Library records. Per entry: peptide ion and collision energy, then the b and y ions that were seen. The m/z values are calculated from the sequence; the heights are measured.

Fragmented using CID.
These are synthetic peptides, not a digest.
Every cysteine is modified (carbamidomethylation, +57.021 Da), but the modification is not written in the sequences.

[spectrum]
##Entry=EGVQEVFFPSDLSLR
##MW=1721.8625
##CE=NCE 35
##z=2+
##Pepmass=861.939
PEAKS
375.235 [3] (y3)
414.198 [3] (b4)
488.319 [4] (y4)
543.241 [4] (b5)
603.346 [2] (y5)
642.309 [13] (b6)
690.378 [4] (y6)
719.372 [5] (y12++)
787.431 [100] (y7)
789.378 [23] (b7)
934.499 [63] (y8)
936.446 [33] (b8)
1081.568 [70] (y9)
1180.636 [20] (y10)
1235.558 [1] (b11)
1309.679 [7] (y11)
1348.642 [3] (b12)

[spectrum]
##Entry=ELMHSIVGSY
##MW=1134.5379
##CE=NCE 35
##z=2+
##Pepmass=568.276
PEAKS
182.081 [57] (y1)
243.134 [4] (b2)
269.113 [21] (y2)
299.636 [2] (b5++)
326.135 [61] (y3)
405.713 [2] (b7++)
425.203 [40] (y4)
434.223 [4] (b8++)
447.213 [2] (y8++)
477.739 [55] (b9++)
503.755 [2] (y9++)
511.233 [7] (b4)
538.287 [6] (y5)
625.319 [3] (y6)
711.349 [35] (b6)
762.378 [1] (y7)
810.418 [100] (b7)
867.439 [20] (b8)
893.419 [5] (y8)
954.471 [58] (b9)

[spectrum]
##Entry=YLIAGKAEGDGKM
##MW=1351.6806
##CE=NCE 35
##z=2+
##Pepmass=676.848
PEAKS
277.155 [57] (b2)
278.153 [7] (y2)
335.175 [25] (y3)
359.218 [1] (b7++)
390.239 [24] (b3)
423.740 [2] (b8++)
446.713 [5] (y9++)
450.202 [5] (y4)
452.250 [2] (b9++)
461.276 [16] (b4)
482.232 [10] (y10++)
507.223 [20] (y5)
509.764 [3] (b10++)
518.297 [6] (b5)
538.774 [93] (y11++)
595.316 [23] (y12++)
602.322 [28] (b12++)
636.266 [19] (y6)
646.392 [13] (b6)
707.303 [27] (y7)
717.429 [11] (b7)
835.398 [13] (y8)
846.472 [28] (b8)
892.419 [100] (y9)
903.493 [7] (b9)
963.456 [95] (y10)
1018.520 [56] (b10)
1075.542 [10] (b11)
1076.541 [55] (y11)
1189.625 [1] (y12)
1203.637 [5] (b12)

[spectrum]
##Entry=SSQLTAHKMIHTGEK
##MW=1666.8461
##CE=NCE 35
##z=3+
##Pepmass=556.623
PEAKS
175.071 [4] (b2)
217.616 [2] (y4++)
276.155 [2] (y2)
286.145 [1] (y5++)
303.130 [5] (b3)
333.177 [2] (y3)
363.182 [1] (b7++)
408.208 [5] (y7++)
416.214 [7] (b4)
427.230 [3] (b8++)
434.225 [10] (y4)
472.255 [14] (y8++)
492.750 [89] (b9++)
517.262 [5] (b5)
540.785 [20] (y9++)
549.292 [7] (b10++)
571.283 [14] (y5)
576.303 [13] (y10++)
588.299 [5] (b6)
617.822 [15] (b11++)
626.827 [73] (y11++)
668.346 [3] (b12++)
683.369 [100] (y12++)
684.367 [14] (y6)
725.358 [6] (b7)
747.398 [70] (y13++)
761.378 [27] (b14++)
790.914 [9] (y14++)
815.408 [14] (y7)
853.453 [6] (b8)
943.503 [4] (y8)
984.493 [2] (b9)
1097.577 [2] (b10)

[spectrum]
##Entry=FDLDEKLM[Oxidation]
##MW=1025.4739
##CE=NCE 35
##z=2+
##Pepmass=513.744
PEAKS
166.053 [46] (y1)
263.103 [52] (b2)
268.641 [5] (y4++)
279.137 [12] (y2)
376.187 [33] (b3)
382.697 [20] (y6++)
407.232 [21] (y3)
431.221 [11] (b7++)
440.210 [6] (y7++)
491.214 [36] (b4)
536.275 [36] (y4)
620.256 [6] (b5)
651.302 [64] (y5)
748.351 [5] (b6)
764.386 [100] (y6)
861.435 [100] (b7)
879.413 [11] (y7)

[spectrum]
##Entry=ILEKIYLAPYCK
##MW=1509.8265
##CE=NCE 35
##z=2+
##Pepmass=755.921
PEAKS
227.175 [3] (b2)
307.143 [8] (y2)
356.218 [6] (b3)
470.207 [5] (y3)
484.313 [13] (b4)
567.260 [100] (y4)
578.315 [13] (y9++)
597.397 [34] (b5)
638.297 [49] (y5)
642.836 [14] (y10++)
699.378 [12] (y11++)
760.460 [7] (b6)
873.544 [34] (b7)
914.444 [95] (y7)
944.582 [64] (b8)
1027.528 [55] (y8)
1041.634 [2] (b9)
1155.623 [13] (y9)
1204.698 [7] (b10)
1284.666 [12] (y10)
1364.728 [6] (b11)

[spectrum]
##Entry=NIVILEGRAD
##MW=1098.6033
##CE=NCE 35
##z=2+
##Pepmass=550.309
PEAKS
205.082 [12] (y2)
228.134 [26] (b2)
327.203 [44] (b3)
330.669 [2] (y6++)
361.183 [13] (y3)
387.211 [5] (y7++)
418.204 [56] (y4)
436.745 [15] (y8++)
440.287 [40] (b4)
448.272 [44] (b8++)
483.790 [100] (b9++)
493.287 [17] (y9++)
660.331 [57] (y6)
682.413 [41] (b6)
739.435 [16] (b7)
773.415 [69] (y7)
872.484 [80] (y8)
895.536 [40] (b8)
966.573 [13] (b9)

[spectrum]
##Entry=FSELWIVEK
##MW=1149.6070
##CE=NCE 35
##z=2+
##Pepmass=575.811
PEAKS
235.108 [24] (b2)
276.155 [11] (y2)
364.150 [20] (b3)
375.224 [27] (y3)
458.761 [9] (y7++)
477.234 [27] (b4)
488.308 [37] (y4)
663.314 [14] (b5)
674.387 [100] (y5)
776.398 [13] (b6)
787.471 [55] (y6)
875.466 [10] (b7)
916.514 [85] (y7)
1003.546 [24] (y8)
1004.509 [19] (b8)